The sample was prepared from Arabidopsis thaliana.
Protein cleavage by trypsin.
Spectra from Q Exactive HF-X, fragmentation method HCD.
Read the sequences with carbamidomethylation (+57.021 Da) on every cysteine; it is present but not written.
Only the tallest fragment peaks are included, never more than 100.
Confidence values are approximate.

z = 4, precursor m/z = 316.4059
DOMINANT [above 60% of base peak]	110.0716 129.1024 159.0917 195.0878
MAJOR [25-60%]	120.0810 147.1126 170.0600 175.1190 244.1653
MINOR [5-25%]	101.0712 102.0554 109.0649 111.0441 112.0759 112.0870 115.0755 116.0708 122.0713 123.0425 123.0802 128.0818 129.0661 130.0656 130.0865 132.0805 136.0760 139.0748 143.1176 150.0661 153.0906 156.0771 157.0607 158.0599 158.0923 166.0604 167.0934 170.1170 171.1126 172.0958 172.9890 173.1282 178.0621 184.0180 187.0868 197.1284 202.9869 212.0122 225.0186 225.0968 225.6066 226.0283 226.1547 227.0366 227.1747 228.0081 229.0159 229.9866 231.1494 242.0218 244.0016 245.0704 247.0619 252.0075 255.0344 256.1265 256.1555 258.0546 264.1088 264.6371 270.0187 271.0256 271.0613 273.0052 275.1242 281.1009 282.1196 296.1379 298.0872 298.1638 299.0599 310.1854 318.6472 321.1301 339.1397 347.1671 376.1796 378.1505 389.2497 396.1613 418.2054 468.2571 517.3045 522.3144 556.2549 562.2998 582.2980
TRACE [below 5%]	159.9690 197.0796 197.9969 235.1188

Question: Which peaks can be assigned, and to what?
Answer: 147.1126 = y(1) +K, 244.1653 = y(2) +P, 468.2571 = y(4) +SH, 582.2980 = y(5) +N, 195.0878 = b(2) +GH, 282.1196 = b(3) +S, 396.1613 = b(4) +N, 129.1024 = y(1)-H2O, 130.0865 = y(1)-NH3, 226.1547 = y(2)-H2O, 376.1796 = y(6)-NH3^2+, 264.1088 = b(3)-H2O, 378.1505 = b(4)-H2O, 167.0934 = a(2), 321.1301 = int. HSN-H2O, 339.1397 = int. HSN, 110.0716 = immonium H, 159.0917 = immonium W

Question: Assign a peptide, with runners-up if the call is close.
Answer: GHSNVWNSHPK
P(correct): 99%
Close rivals: none

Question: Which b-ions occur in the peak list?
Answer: b2, b3 and b4.